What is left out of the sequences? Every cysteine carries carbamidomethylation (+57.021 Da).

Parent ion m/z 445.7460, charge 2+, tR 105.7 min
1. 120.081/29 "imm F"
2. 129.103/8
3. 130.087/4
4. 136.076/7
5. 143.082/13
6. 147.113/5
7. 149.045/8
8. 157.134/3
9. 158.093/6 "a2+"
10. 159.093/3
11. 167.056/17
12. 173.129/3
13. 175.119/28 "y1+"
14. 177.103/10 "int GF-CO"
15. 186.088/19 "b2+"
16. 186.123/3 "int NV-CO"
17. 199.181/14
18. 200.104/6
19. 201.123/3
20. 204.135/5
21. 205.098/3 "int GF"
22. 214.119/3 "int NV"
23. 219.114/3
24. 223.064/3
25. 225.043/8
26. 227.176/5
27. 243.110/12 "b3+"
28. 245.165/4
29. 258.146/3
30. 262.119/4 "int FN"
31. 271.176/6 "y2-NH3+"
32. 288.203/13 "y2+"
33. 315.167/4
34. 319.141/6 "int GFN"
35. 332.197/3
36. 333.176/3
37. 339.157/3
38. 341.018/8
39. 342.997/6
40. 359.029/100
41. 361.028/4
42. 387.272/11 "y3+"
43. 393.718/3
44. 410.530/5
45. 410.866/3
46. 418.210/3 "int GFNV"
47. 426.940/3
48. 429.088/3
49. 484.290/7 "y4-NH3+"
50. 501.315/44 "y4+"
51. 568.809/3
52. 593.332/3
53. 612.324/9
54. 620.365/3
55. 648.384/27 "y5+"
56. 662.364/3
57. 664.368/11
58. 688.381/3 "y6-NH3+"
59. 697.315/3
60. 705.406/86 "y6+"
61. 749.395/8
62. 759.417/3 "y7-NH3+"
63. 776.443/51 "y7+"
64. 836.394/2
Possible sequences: {"[Carbamyl]-AAGFNVLR": 0.99}
Mods: carbamylation on the N-terminus
Chemical formula: C39H63N13O11
Precursor error: +0.5 ppm
Intensity explained: 54%
Protein match: Heat shock 70 kDa protein 14 (HSPA14, Q0VDF9)
Protein positions: 161-168

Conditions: Species sampled: Homo sapiens. Sample conditions: run type: fraction series; strain: HEK293; material: cells; dose: 250 µg peptide; fraction: 05. Protease: trypsin. Dissociation method: HCD.